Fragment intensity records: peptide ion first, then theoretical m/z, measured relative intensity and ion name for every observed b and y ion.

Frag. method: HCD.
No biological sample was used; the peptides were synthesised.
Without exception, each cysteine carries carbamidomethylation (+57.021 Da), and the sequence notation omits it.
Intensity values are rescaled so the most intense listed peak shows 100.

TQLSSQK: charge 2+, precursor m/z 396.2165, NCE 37
- 147.113|71 [y(1)]
- 225.121|11 [y(4)^2+]
- 230.114|94 [b(2)]
- 275.171|30 [y(2)]
- 343.198|4 [b(3)]
- 362.203|69 [y(3)]
- 449.235|100 [y(4)]
- 562.320|65 [y(5)]
- 690.378|2 [y(6)]

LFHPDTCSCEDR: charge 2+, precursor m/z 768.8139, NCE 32
- 175.119|12 [y(1)]
- 290.146|5 [y(2)]
- 398.219|52 [b(3)]
- 570.208|13 [y(9)^2+]
- 638.738|29 [y(10)^2+]
- 666.251|3 [y(5)]
- 712.272|2 [y(11)^2+]
- 826.282|2 [y(6)]
- 927.329|18 [y(7)]
- 1042.356|11 [y(8)]
- 1139.409|100 [y(9)]
- 1276.468|3 [y(10)]

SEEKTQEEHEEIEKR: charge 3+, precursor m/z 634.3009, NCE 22
- 175.119|18 [y(1)]
- 217.082|17 [b(2)]
- 303.214|68 [y(2)]
- 346.124|8 [b(3)]
- 470.746|35 [y(7)^2+]
- 535.267|36 [y(8)^2+]
- 549.739|17 [b(9)^2+]
- 614.260|20 [b(10)^2+]
- 663.818|11 [y(10)^2+]
- 674.383|12 [y(5)]
- 678.781|15 [b(11)^2+]
- 714.342|35 [y(11)^2+]
- 735.323|7 [b(12)^2+]
- 778.389|27 [y(12)^2+]
- 799.844|100 [b(13)^2+]
- 832.368|17 [b(7)]
- 842.910|36 [y(13)^2+]
- 863.892|32 [b(14)^2+]
- 961.411|9 [b(8)]

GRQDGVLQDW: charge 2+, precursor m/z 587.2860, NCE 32
- 205.097|58 [y(1)]
- 214.130|5 [b(2)]
- 307.156|3 [b(6)^2+]
- 320.124|64 [y(2)]
- 342.188|4 [b(3)]
- 363.698|3 [b(7)^2+]
- 448.183|7 [y(3)]
- 457.215|28 [b(4)]
- 485.241|2 [b(9)^2+]
- 514.237|14 [b(5)]
- 613.305|100 [b(6)]
- 726.389|90 [b(7)]
- 854.448|84 [b(8)]
- 969.475|78 [b(9)]

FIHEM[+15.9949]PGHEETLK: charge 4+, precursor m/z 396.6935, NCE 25
- 147.113|31 [y(1)]
- 260.197|8 [y(2)]
- 261.160|2 [b(2)]
- 264.134|3 [b(4)^2+]
- 322.481|2 [b(8)^3+]
- 337.652|3 [b(5)^2+]
- 361.245|7 [y(3)]
- 378.698|13 [y(6)^2+]
- 396.185|2 [y(10)^3+]
- 398.219|13 [b(3)]
- 407.209|7 [y(7)^2+]
- 441.871|84 [y(11)^3+]
- 455.735|52 [y(8)^2+]
- 479.566|100 [y(12)^3+]
- 483.219|7 [b(8)^2+]
- 490.287|9 [y(4)]
- 527.261|8 [b(4)]
- 593.774|18 [y(10)^2+]
- 612.261|7 [b(10)^2+]
- 619.330|16 [y(5)]
- 662.304|14 [y(11)^2+]
- 662.785|18 [b(11)^2+]
- 674.297|2 [b(5)]
- 756.389|8 [y(6)]
- 813.410|6 [y(7)]
- 910.463|10 [y(8)]

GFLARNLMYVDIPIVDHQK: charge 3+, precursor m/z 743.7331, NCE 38
- 147.113|8 [y(1)]
- 205.097|6 [b(2)]
- 275.171|16 [y(2)]
- 318.181|3 [b(3)]
- 386.727|3 [b(7)^2+]
- 412.230|53 [y(3)]
- 418.735|20 [y(7)^2+]
- 527.257|30 [y(4)]
- 545.319|8 [b(5)]
- 626.326|43 [y(5)]
- 659.362|14 [b(6)]
- 739.410|19 [y(6)]
- 772.446|33 [b(7)]
- 836.462|92 [y(7)]
- 903.487|79 [b(8)]
- 949.547|7 [y(8)]
- 1064.573|8 [y(9)]
- 1066.550|34 [b(9)]
- 1280.646|100 [b(11)]
- 1393.730|2 [b(12)]

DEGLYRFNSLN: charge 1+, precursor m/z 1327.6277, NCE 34
- 133.061|2 [y(1)]
- 245.077|6 [b(2)]
- 246.145|2 [y(2)]
- 302.098|47 [b(3)]
- 333.177|2 [y(3)]
- 415.182|34 [b(4)]
- 447.220|2 [y(4)]
- 578.246|10 [b(5)]
- 594.288|4 [y(5)]
- 734.347|34 [b(6)]
- 750.389|7 [y(6)]
- 881.415|6 [b(7)]
- 913.453|6 [y(7)]
- 995.458|9 [b(8)]
- 1082.490|15 [b(9)]
- 1083.558|45 [y(9)]
- 1195.574|84 [b(10)]
- 1212.601|100 [y(10)]

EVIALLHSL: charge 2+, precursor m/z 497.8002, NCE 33
- 110.071|31 [imm(H)]
- 132.102|2 [y(1)]
- 219.134|5 [y(2)]
- 229.118|52 [b(2)]
- 291.684|1 [y(5)^2+]
- 342.202|6 [b(3)]
- 356.193|100 [y(3)]
- 383.745|3 [y(7)^2+]
- 413.239|4 [b(4)]
- 469.277|39 [y(4)]
- 526.324|1 [b(5)]
- 582.361|46 [y(5)]
- 653.398|92 [y(6)]
- 766.482|38 [y(7)]
- 865.551|2 [y(8)]

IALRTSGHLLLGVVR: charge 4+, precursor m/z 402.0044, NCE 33
- 175.119|36 [y(1)]
- 185.128|11 [b(2)]
- 272.184|1 [y(5)^2+]
- 274.187|11 [y(2)]
- 373.256|6 [y(3)]
- 418.741|67 [b(8)^2+]
- 430.277|78 [y(4)]
- 453.798|1 [y(8)^2+]
- 474.296|1 [y(13)^3+]
- 475.283|16 [b(9)^2+]
- 497.975|5 [y(14)^3+]
- 531.825|4 [b(10)^2+]
- 543.361|100 [y(5)]
- 642.393|2 [b(6)]
- 656.445|65 [y(6)]
- 666.411|1 [b(13)^2+]
- 699.415|15 [b(7)]
- 769.529|16 [y(7)]
- 836.474|15 [b(8)]
- 949.558|1 [b(9)]